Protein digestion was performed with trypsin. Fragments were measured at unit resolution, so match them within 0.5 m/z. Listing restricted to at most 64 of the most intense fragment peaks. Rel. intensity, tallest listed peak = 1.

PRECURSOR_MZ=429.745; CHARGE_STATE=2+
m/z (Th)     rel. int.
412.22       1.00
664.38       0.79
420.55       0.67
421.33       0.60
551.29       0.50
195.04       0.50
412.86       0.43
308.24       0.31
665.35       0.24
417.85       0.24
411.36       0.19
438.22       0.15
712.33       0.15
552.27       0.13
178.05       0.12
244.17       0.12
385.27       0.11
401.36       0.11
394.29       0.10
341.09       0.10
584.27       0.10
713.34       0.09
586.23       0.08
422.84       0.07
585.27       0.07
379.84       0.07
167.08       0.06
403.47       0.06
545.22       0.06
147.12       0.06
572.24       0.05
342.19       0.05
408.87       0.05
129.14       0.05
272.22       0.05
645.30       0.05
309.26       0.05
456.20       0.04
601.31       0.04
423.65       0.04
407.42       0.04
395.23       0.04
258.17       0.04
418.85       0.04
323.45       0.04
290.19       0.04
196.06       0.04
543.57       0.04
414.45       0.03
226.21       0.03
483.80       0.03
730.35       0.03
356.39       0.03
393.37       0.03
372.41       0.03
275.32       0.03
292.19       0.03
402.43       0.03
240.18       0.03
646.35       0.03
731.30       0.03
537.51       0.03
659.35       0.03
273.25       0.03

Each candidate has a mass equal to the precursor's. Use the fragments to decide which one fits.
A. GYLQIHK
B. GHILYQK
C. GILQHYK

(B)

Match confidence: 0.99
Matched peaks: 147.12 (y1) | 167.08 (a2) | 178.05 (b2-NH3) | 195.04 (b2) | 258.17 (y2-NH3) | 290.19 (b3-H2O) | 308.24 (b3) | 401.36 (y6^2) | 420.55 (parent-H2O^2) | 438.22 (y3) | 551.29 (y4) | 552.27 (y4 13C) | 584.27 (b5) | 664.38 (y5) | 665.35 (y5 13C) | 712.33 (b6)